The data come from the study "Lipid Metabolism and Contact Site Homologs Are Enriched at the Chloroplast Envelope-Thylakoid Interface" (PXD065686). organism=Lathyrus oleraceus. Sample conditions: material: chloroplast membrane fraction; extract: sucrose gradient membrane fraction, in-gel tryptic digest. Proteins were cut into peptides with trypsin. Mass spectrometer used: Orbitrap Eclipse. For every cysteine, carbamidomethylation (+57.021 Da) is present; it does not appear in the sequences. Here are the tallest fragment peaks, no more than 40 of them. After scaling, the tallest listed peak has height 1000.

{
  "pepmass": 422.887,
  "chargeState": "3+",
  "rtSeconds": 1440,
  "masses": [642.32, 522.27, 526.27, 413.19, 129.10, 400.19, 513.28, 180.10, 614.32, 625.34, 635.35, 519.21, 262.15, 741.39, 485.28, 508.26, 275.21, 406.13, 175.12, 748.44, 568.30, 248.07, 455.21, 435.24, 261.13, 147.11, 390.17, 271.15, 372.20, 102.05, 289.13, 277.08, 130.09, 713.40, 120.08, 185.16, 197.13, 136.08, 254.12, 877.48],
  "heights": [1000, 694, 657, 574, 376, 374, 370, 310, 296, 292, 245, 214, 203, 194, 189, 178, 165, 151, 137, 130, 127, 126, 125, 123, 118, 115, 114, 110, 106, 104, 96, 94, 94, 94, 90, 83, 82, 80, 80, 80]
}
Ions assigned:
- 102.05: imm E
- 129.10: y(1)-H2O
- 130.09: y(1)-NH3
- 147.11: y(1)
- 197.13: b(2)-CH4SO
- 261.13: b(2)
- 275.21: y(2)
- 390.17: b(3)
- 406.13: int(M(ox)EE)
- 435.24: y(3)
- 455.21: b(4)-CH4SO
- 519.21: b(4)
- 522.27: y(4)
- 568.30: b(5)-CH4SO
- 635.35: y(5)
- 748.44: y(6)
- 877.48: y(7)
Peptide call: LM(ox)EELISCKK
Confidence in the match: secure
Other possibilities: none
Molecular formula: C53H95N13O18S2; Calculated mass: 1265.6359 Da; Matched intensity: 35%; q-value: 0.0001; From protein: SRP54-type proteins GTP-binding domain-containing protein (KIW84_045153, A0A9D5ARC7); Location: 266-275; Species: Pisum sativum; Neutral mass: 1265.639 Da; Order not fixed by the main ion series: L1-M2